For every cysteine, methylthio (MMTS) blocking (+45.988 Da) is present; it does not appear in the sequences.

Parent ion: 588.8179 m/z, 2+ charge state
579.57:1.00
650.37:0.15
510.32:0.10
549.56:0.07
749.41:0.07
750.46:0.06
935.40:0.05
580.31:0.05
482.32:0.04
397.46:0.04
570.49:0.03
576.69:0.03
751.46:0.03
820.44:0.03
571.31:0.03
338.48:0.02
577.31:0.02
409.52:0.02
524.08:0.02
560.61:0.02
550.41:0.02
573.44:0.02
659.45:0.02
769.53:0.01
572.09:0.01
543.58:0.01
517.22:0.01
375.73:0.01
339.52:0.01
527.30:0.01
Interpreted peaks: 482.32 y4, 650.37 y6 +AP, 820.44 y8 +GL, 935.40 y9 +D, 527.30 b5, 510.32 b5-NH3
Best match: QIDGLAPTFSK
Chance of being right: 99%
PTMs: none
Share of listed intensity explained: 19%
Bond coverage: 4 of 10
Protein match: non-specific serine/threonine protein kinase (BEMITA_LOCUS13833, A0A9P0AP93)
Protein positions: 113-123

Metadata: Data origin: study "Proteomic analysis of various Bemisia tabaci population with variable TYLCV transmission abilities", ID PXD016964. The sample is from Bemisia tabaci. Conditions of this sample: material: whole adult insects; medium: cotton seedlings. Protein cleavage by trypsin. Data were collected on LTQ Orbitrap Velos. Low-resolution MS/MS; allow 0.5 m/z on fragment masses.